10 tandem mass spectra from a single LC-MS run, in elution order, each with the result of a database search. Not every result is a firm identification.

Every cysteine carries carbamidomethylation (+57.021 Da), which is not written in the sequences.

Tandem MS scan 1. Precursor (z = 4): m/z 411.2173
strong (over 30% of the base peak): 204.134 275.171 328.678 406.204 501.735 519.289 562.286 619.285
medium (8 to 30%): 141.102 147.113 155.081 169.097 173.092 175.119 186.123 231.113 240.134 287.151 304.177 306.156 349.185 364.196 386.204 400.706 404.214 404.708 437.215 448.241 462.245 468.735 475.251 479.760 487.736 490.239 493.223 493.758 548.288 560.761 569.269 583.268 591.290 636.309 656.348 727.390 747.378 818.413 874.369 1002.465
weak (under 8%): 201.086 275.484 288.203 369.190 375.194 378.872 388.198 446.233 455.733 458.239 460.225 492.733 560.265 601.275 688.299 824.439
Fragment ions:
ion	m/z
y1	175.12
y3	349.19
y4	406.20
y5	519.29
y6	656.35
y6++	328.68
y7	727.39
y7++	364.20
y8	824.44
y8+++	275.48
y9++	448.24
b2	304.18
b4	490.24
b5	619.29
b6	747.38
b7	818.41
b8++	458.24
b9++	493.76
b10++	562.29
b10+++	375.19
y4-H2O	388.20
b2-NH3	287.15
b5-H2O	601.28
b7-H2O++	400.71
a4	462.25
a5	591.29
AP-CO internal	141.10
AP internal	169.10
APA internal	240.13
PAH internal	306.16
Peptide matches:
1) FRGEEKAPAHLGSSR (prob. 99%)
Elemental formula: C70H112N24O22
Theoretical neutral mass: 1640.8383 Da
Precursor error: +1.1 ppm
Explained intensity: 54%
Looks chimeric with: KWREESGEYAEAGK [z=4] - y1 147.11, y2 204.13, y3 275.17, y4 404.21, y5 475.25, b8 1002.47

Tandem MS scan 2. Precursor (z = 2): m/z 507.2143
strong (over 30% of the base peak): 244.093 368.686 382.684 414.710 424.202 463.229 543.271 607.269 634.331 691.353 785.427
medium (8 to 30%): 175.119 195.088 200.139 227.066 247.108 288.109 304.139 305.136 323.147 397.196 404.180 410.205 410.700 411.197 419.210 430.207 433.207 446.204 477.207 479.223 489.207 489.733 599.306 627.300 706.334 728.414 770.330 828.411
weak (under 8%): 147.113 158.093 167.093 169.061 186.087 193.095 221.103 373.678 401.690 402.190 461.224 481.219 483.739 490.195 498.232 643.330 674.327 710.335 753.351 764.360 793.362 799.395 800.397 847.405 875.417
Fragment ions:
ion	m/z
y1	175.12
y5	607.27
y5++	304.14
y6	770.33
b2	244.09
y1-NH3	158.09
y5-CH4SO	543.27
y6-CH4SO	706.33
b2-NH3	227.07
Peptide matches:
1) DQYPM(ox)MGR (prob. 55%)
2) DQYPMM(ox)GR (prob. 35%)
The fragments leave the site open.

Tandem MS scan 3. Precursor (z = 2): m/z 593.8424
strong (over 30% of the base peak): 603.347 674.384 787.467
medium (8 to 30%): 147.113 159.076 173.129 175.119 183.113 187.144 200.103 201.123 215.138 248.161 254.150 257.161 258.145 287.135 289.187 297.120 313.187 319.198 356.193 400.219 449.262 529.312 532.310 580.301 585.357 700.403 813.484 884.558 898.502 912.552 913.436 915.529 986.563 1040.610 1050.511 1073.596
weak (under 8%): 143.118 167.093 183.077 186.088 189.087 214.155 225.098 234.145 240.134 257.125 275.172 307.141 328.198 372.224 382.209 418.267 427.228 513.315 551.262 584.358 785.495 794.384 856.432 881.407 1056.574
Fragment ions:
ion	m/z
y1	147.11
y2	248.16
y3	319.20
y4	418.27
y5	532.31
y6	603.35
y7	674.38
y8	787.47
y9	915.53
y10	986.56
y11	1073.60
b2	201.12
b4	400.22
y9-NH3	898.50
y9-H2O++	449.26
y11-NH3	1056.57
b2-H2O	183.11
b3-H2O	254.15
b4-H2O	382.21
a2	173.13
a4	372.22
SA internal	159.08
AN internal	186.09
AQ internal	200.10
AAN internal	257.13
SAQ internal	287.14
AQI internal	313.19
AANV internal	356.19
Peptide matches:
1) ISAQIAANVATK (prob. 99%)
Elemental formula: C51H91N15O17
Theoretical neutral mass: 1185.6717 Da
Precursor error: -1.3 ppm
Explained intensity: 61%
Looks chimeric with: IRELTSLVQK [z=2] - y2 275.17, b6 700.40, b7 813.48, b8 912.55, b9 1040.61

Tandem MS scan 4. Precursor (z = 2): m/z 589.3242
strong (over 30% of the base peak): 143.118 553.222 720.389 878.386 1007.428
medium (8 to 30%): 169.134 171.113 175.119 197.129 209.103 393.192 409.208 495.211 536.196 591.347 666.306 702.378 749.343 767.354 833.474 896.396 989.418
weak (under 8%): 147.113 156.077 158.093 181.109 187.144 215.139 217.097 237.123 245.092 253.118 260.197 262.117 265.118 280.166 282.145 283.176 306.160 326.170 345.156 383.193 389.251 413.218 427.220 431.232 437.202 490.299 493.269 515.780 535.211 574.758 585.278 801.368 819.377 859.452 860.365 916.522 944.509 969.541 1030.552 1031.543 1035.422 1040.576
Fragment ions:
ion	m/z
y1	147.11
y2	260.20
y9	969.54
y10	1040.58
b2	209.10
b6	585.28
b8	819.38
b8-H2O	801.37
a2	181.11
Peptide matches:
1) HAATGFFSVIK (prob. 90%)
Elemental formula: C56H84N14O14
Theoretical neutral mass: 1176.6291 Da
Precursor error: +4.0 ppm
Explained intensity: 6%

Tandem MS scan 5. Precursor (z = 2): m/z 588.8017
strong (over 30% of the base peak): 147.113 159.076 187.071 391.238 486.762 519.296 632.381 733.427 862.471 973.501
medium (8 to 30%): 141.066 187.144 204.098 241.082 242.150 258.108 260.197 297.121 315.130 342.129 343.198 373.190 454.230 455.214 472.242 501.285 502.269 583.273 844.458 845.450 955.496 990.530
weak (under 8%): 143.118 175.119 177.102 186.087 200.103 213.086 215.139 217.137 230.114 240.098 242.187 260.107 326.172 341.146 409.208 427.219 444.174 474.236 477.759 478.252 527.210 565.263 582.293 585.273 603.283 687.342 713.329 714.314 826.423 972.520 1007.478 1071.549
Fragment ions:
ion	m/z
y1	147.11
y2	260.20
y3	391.24
y4	519.30
y5	632.38
y6	733.43
y7	862.47
y8	990.53
b2	187.07
b3	315.13
b4	444.17
y2-H2O	242.19
y4-H2O	501.29
y4-NH3	502.27
y7-H2O	844.46
y7-NH3	845.45
y8-H2O	972.52
y8-NH3	973.50
y8-H2O++	486.76
b3-H2O	297.12
b5-H2O	527.21
a2	159.08
TL-CO internal	187.14
AQ internal	200.10
TL internal	215.14
QE-CO internal	230.11
QE-H2O internal	240.10
LQ internal	242.15
QE internal	258.11
QM internal	260.11
TLQ internal	343.20
LQM internal	373.19
QETL internal	472.24
TLQM internal	474.24
Peptide matches:
1) DAQETLQMLK (prob. 99%)
Elemental formula: C49H85N13O18S
Theoretical neutral mass: 1175.5856 Da
Precursor error: +2.7 ppm
Explained intensity: 78%

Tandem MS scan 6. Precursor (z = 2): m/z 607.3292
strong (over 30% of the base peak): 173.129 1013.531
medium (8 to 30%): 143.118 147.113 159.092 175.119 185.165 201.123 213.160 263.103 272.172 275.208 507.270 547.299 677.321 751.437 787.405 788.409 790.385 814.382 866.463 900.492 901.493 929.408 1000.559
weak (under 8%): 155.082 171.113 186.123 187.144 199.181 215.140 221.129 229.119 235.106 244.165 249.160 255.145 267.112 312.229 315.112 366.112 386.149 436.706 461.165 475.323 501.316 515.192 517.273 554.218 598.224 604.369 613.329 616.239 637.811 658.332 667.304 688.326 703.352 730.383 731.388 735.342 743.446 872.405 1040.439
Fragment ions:
ion	m/z
y1	147.11
y2	275.21
y4	475.32
y5	604.37
y6	751.44
y7	866.46
y8	1013.53
y8++	507.27
b2	201.12
a2	173.13
Peptide matches:
1) SIFDFESIKK (prob. 99%)
Elemental formula: C57H88N12O17
Theoretical neutral mass: 1212.6390 Da
Precursor error: +4.0 ppm
Explained intensity: 38%

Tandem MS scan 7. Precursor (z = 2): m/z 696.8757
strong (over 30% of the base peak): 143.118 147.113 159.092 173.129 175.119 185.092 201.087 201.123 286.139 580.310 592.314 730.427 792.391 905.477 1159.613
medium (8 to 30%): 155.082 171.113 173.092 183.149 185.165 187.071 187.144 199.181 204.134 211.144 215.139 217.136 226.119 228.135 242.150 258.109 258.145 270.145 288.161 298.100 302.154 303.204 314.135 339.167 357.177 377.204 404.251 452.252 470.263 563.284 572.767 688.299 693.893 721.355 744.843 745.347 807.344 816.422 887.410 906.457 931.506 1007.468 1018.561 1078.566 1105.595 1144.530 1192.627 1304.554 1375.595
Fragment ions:
ion	m/z
y1	147.11
y2	204.13
y3	303.20
y4	404.25
y6	592.31
y7	721.36
y8	792.39
y9	905.48
y10	1018.56
y11	1105.60
y12	1192.63
b2	201.12
b3-H2O	270.15
b4-H2O	357.18
b5-H2O	470.26
a2	173.13
AEG internal	258.11
TVG internal	258.15
Peptide matches:
1) SLSSLLAEGMTVGK (prob. 99%)
Elemental formula: C59H105N15O21S
Theoretical neutral mass: 1391.7330 Da
Precursor error: +2.7 ppm
Explained intensity: 38%

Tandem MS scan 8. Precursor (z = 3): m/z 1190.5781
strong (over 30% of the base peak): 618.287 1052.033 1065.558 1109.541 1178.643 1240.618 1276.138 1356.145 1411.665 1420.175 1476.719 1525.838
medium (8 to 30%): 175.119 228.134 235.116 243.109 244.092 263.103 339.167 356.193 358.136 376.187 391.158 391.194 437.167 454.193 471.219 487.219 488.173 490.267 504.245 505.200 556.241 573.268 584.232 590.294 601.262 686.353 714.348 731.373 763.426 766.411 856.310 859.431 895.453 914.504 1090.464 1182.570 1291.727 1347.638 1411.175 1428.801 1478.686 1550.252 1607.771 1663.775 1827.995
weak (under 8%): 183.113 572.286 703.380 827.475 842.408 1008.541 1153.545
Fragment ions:
ion	m/z
y1	175.12
y3	391.19
y4	490.27
y6	766.41
y7	895.45
y8	1008.54
y9	1065.56
y10	1178.64
y11	1291.73
y13	1525.84
y13++	763.43
y14++	827.48
y16	1828.00
y16++	914.50
y18++	1052.03
y19++	1109.54
y21++	1240.62
y22++	1276.14
y23++	1356.15
y24++	1420.18
y25++	1476.72
y26++	1550.25
y27++	1607.77
b2	228.13
b3	356.19
b4	471.22
b5	618.29
b6	731.37
b7	859.43
y20-NH3++	1182.57
y23-NH3++	1347.64
y24-H2O++	1411.18
y24-NH3++	1411.67
b3-NH3	339.17
b4-NH3	454.19
b5-NH3	601.26
b6-NH3	714.35
b7-NH3	842.41
a5	590.29
a6	703.38
NQ internal	243.11
QD internal	244.09
DF internal	263.10
NQD internal	358.14
DFL internal	376.19
QDFL internal	504.25
Peptide matches:
1) LNQDFLQCAVYDCDSSKPHLIGIEYIVSER (prob. 99%)
Elemental formula: C156H241N41O51S2
Theoretical neutral mass: 3568.6967 Da
Precursor error: +4.4 ppm
Explained intensity: 87%

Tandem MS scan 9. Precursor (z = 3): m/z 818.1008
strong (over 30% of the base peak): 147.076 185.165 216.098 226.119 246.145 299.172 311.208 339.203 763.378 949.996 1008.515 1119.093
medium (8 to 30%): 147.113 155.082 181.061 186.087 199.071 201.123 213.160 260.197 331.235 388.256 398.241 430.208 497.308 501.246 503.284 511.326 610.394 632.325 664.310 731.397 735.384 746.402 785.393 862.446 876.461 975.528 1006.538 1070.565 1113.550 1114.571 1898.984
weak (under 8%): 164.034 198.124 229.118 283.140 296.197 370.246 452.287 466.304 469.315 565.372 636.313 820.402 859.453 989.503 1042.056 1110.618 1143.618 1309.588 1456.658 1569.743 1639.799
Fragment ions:
ion	m/z
y1	147.11
y2	260.20
y3	331.24
y9	1113.55
y16	1898.98
y16++	950.00
y17++	1006.54
y18++	1042.06
y19++	1070.57
y20++	1119.09
y20+++	746.40
b2	216.10
b2-NH3	199.07
PGA internal	226.12
QPG internal	283.14
PGAL internal	339.20
Peptide matches:
1) SQPGALPTFLLVDRGDCFFALK (prob. 90%)
Elemental formula: C113H174N28O31S
Theoretical neutral mass: 2451.2621 Da
Precursor error: +7.5 ppm
Explained intensity: 37%

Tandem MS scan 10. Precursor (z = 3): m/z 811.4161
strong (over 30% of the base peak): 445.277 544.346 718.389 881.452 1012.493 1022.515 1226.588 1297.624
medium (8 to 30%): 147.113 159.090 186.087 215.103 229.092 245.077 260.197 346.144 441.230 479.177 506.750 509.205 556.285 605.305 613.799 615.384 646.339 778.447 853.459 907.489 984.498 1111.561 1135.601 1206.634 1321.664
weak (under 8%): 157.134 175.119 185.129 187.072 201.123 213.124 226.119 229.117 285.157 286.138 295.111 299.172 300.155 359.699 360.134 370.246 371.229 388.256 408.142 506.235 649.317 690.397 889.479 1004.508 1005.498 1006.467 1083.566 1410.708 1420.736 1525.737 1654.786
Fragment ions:
ion	m/z
y1	147.11
y2	260.20
y3	388.26
y4	445.28
y5	544.35
y6	615.38
y7	778.45
y8	907.49
y9	1022.52
y10	1135.60
y11	1206.63
y12	1321.66
y13	1420.74
b4	506.24
b5	605.31
b6	718.39
b6++	359.70
b7	881.45
b7++	441.23
b8	1012.49
b8++	506.75
b9	1111.56
b9++	556.29
b10	1226.59
b10++	613.80
b11	1297.62
b11++	649.32
b12	1410.71
b13	1525.74
b14	1654.79
y3-H2O	370.25
y3-NH3	371.23
y8-H2O	889.48
y9-H2O	1004.51
y9-NH3	1005.50
a6	690.40
a7	853.46
a8	984.50
a9	1083.57
AI-CO internal	157.13
AI internal	185.13
GQ internal	186.09
DA internal	187.07
EV-CO internal	201.12
VD internal	215.10
EV internal	229.12
DE internal	245.08
VGQ internal	285.16
VDA internal	286.14
YM internal	295.11
GQL internal	299.17
DAI internal	300.16
MVD internal	346.14
DEY internal	408.14
DEYA internal	479.18
YMVD internal	509.21
Peptide matches:
1) RGYEVLYMVDAIDEYAVGQLK (prob. 99%)
Elemental formula: C110H170N26O34S
Theoretical neutral mass: 2431.2093 Da
Precursor error: +7.0 ppm
Explained intensity: 94%

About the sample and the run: Derived from Arabidopsis thaliana. Sample details: strain: Columbia-0; material: germinating seeds; genotype: wild type; extract: total protein, chloroform/methanol precipitation, tryptic digest. The enzyme used for digestion was trypsin. MS/MS on Q Exactive HF, fragmentation by HCD.